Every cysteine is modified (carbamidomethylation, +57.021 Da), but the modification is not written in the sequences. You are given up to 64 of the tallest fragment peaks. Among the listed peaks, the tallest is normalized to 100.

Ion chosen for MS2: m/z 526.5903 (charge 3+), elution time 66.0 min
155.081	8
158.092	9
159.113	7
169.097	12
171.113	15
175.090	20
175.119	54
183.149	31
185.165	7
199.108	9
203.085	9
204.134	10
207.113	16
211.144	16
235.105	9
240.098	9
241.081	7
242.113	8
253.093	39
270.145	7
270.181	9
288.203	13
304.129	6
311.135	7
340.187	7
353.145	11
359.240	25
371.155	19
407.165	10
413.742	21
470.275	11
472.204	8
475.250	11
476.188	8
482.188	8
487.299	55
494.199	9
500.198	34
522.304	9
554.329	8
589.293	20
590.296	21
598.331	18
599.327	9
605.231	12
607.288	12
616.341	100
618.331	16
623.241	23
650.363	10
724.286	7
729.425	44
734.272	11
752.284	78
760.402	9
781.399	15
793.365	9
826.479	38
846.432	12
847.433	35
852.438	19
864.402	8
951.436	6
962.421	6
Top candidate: DHPGSEEPLEQAIR
Confidence: almost certain, 99%
PTMs: none | Chemical formula: C66H104N20O25 | Theoretical neutral mass: 1576.7481 Da | Precursor error: +0.6 ppm | Explained intensity: 63% | Cleavages seen: 11 of 13
Fragment ions:
y1	175.119
y2	288.203
y3	359.240
y4	487.299
y5	616.341
y6	729.425
y7	826.479
y7^2	413.742
b2	253.093
b4	407.165
b5	494.199
b6	623.241
b7	752.284
b9	962.421
y1-NH3	158.092
y4-NH3	470.275
y5-H2O	598.331
b5-H2O	476.188
b6-H2O	605.231
b7-H2O	734.272
a7	724.286
int PG	155.081
int PL-CO	183.149
int PL	211.144
int PGS	242.113
int EPL	340.187
int PGSE	371.155
int PGSEE	500.198

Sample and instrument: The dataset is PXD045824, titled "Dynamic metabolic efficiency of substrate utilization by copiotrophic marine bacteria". Species in the dataset: Alteromonas macleodii and Ruegeria pomeroyi DSS-3. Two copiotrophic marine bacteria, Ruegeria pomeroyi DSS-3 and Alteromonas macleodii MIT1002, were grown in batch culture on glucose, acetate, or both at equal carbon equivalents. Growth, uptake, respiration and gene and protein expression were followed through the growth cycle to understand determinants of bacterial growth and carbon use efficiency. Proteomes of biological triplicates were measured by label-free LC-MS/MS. Sample details: strain: DSS-3; material: cells; medium: acetate. The protein sample was treated with trypsin for digestion. Note that the instrument was Orbitrap Fusion.